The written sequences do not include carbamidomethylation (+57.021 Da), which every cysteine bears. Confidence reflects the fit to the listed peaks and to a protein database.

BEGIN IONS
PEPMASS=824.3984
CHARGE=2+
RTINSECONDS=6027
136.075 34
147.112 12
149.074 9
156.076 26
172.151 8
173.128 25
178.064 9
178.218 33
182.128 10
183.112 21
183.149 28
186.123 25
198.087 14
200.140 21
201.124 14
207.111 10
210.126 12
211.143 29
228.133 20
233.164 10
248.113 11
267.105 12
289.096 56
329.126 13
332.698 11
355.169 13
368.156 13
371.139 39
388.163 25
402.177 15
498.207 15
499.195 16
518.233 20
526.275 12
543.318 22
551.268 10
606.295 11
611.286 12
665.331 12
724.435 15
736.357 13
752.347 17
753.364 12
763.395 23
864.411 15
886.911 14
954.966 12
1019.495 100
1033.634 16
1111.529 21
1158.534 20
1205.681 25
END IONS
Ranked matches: {"QVCQLPGLFSYAQH": "99%"}
PTMs: only the fixed ones
Precursor error: -3.2 ppm
Matched intensity: 36%
Cleavages seen: 6 of 13
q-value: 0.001
Observed mass: 1646.782 Da
Cleavage: one end was not made by the enzyme
Peak identities: imm. Y at 136.075; y1 at 156.076; a2 at 200.140; b2-H2O at 210.126; b2 at 228.133; y2-NH3 at 267.105; y3 at 355.169; b3-NH3 at 371.139; b3 at 388.163; int(CQL) at 402.177; b4-H2O at 498.207; b4-NH3 at 499.195; y4 at 518.233; y9 at 1019.495

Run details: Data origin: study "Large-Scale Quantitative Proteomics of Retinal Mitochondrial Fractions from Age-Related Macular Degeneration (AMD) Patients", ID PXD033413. The biological source of the sample is Homo sapiens. The sample: material: retinal pigment epithelium, organelle-enriched fraction; clinical group: early AMD (Minnesota Grading System stage 2). Protease for the digest: trypsin. Acquired on Orbitrap Fusion Lumos.